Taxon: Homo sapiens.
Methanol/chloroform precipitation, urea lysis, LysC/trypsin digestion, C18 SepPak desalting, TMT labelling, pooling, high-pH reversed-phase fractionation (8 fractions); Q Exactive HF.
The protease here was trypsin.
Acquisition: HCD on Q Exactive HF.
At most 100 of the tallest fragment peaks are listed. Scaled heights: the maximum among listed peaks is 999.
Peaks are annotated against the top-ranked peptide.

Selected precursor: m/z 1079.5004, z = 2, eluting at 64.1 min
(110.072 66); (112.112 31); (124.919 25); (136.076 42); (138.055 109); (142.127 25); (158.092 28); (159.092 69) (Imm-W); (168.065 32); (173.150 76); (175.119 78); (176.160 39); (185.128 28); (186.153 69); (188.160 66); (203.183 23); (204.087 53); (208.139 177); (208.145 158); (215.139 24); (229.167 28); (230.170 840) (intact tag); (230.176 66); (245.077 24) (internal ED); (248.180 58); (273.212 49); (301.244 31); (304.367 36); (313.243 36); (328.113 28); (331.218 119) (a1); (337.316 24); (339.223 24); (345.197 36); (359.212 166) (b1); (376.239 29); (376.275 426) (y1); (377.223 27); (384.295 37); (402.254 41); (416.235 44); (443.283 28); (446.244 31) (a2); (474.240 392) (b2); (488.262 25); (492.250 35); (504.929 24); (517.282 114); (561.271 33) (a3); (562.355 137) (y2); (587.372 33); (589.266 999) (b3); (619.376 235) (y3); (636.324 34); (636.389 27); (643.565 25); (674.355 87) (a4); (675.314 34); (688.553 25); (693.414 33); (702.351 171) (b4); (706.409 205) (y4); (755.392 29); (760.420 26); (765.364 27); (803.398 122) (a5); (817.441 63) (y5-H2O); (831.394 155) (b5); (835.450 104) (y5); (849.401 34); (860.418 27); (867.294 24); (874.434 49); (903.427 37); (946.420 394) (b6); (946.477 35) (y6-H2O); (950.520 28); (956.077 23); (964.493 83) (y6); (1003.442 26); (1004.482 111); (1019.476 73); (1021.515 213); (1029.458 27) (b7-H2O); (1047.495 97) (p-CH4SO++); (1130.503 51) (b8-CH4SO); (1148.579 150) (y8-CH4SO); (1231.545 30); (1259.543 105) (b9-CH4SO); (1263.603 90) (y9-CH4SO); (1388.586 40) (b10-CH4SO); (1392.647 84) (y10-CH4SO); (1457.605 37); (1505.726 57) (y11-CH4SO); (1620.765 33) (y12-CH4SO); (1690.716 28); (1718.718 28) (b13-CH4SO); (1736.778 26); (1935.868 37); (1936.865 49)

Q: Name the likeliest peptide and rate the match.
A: (tmt)-EDDIEDTM(ox)EESGWK(tmt), probability 0.99

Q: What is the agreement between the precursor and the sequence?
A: The calculated m/z is 1079.4985, so the error is +1.7 ppm.

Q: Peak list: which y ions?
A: y1, y2, y3, y4, y5 and y6.

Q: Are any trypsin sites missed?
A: Count: 0.